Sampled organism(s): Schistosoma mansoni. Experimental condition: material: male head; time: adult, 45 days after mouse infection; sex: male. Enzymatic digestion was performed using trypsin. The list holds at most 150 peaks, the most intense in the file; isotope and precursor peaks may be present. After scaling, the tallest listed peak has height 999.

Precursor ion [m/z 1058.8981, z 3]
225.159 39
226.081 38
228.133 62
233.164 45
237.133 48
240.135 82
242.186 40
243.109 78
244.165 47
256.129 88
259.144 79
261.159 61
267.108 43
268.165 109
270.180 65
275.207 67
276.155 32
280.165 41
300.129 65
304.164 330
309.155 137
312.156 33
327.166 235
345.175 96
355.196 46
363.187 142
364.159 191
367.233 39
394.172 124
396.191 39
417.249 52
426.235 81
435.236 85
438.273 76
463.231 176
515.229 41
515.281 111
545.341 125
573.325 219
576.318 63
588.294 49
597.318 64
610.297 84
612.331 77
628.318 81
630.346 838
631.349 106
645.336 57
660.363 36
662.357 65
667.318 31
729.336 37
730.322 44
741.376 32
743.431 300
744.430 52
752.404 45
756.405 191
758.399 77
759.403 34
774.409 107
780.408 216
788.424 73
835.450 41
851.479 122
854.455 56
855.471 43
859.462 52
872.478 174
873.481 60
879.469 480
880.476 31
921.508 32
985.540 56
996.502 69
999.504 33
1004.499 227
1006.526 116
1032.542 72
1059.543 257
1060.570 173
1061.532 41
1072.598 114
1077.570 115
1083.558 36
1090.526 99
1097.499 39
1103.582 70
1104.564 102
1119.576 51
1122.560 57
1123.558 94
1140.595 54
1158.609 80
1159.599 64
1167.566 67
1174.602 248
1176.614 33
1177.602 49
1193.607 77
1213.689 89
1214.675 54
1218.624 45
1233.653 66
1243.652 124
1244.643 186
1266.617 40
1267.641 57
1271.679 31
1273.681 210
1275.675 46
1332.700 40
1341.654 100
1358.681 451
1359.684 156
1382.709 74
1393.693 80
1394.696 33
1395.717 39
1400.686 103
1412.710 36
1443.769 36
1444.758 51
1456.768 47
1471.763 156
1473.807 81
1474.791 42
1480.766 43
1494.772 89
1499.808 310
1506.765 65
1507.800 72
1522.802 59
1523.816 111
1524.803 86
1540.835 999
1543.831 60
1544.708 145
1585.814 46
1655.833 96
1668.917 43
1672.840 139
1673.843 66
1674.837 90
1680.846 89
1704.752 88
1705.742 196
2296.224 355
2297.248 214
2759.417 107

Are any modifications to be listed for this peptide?
Yes, this peptide carries carbamidomethylation on C13.

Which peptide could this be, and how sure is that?
FGVLPEHVPTVGC[Carbamidomethyl]LKPGIVAVTENDGNVKK (90%)

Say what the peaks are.
268.165	internal PGI
270.180	internal GVL
275.207	y2
304.164	b3
355.196	internal PTVG
364.159	internal PEH
367.233	internal GVLP
417.249	b4
435.236	internal HVPT
438.273	internal PGIVA
463.231	internal PEHV
515.229	internal PTVGC[Carbamidomethyl]
545.341	y5
660.363	y6
752.404	a7
756.405	y7-H2O
774.409	y7
780.408	b7
851.479	a8
879.469	b8
880.476	b8 isotope
1004.499	y9
1077.570	b10
1174.602	y11
1233.653	b12
1273.681	y12
1393.693	b13
1394.696	b13 isotope
1443.769	y14
1506.765	b14
1522.802	y15-H2O
1523.816	y15-NH3
1540.835	y15
1668.917	y16
2296.224	y22

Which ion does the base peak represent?
Assignment for m/z 1540.835: y15, i.e. the last 15 residues (PGIVAVTENDGNVKK), charge 1+.

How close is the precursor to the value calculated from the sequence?
The m/z calculates to 1058.9042, so the error is -5.7 ppm.